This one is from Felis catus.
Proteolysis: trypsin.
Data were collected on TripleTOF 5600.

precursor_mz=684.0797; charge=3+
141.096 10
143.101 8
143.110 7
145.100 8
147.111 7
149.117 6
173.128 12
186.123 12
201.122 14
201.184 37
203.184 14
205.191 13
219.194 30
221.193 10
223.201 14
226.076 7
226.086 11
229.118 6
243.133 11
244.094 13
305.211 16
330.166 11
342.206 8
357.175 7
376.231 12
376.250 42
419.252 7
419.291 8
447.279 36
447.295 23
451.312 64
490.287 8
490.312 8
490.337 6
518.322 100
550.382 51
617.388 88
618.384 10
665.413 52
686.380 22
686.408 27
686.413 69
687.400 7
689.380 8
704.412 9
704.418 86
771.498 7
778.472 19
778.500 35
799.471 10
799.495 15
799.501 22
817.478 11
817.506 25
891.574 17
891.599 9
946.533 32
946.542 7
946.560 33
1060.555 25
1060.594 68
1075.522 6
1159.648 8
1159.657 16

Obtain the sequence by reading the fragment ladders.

The neutral mass is 2049.217 Da for the 3+ precursor at m/z 684.0797.

y series (read from the C-terminus; start 19.018, water plus a proton):
y1 451.312: +432.294 = K(+304.21)
y2 550.382: +99.070 = V
y3 665.413: +115.031 = D
y4 778.500: +113.087 = L/I
y5 891.574: +113.074 = L/I
Going from the last y ion to the whole peptide (MH+): 1158.65 = a gap of unknown composition

From the N-terminus, the b series, with one proton (1.007) as its origin:
b1 376.250: +375.243 = A with the terminal +304.21
b2 447.279: +71.029 = A
b3 518.322: +71.043 = A
b4 617.388: +99.066 = V
b5 704.418: +87.030 = S
b6 817.506: +113.088 = L/I
b7 946.560: +129.054 = E
b8 1060.594: +114.034 = N
b9 1159.657: +99.063 = V

The matched sequence, (+304.21)-AAAVSLENVLLDVK(+304.21), has a theoretical mass of 2049.230 Da. The steps do not tell L from I, so the letters chosen there are not shown by the ladders.

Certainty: 0.99
Fragment matches: y1 +K(+304.21) = 451.312; y2 +V = 550.382; y3 +D = 665.413; y4 +L = 778.500; y5 +L = 891.574; b1 +(+304.21)-A = 376.250; b2 +A = 447.279; b3 +A = 518.322; b4 +V = 617.388; b5 +S = 704.418; b6 +L = 817.506; b7 +E = 946.560; b8 +N = 1060.594; b9 +V = 1159.657; b5-H2O = 686.413; b6-H2O = 799.495; a2 = 419.291; a3 = 490.337; internal SL-CO = 173.128; internal SL = 201.122; internal LD = 229.118; internal LE = 243.133; internal EN = 244.094; internal SLE = 330.166; internal LEN = 357.175; intact tag = 305.211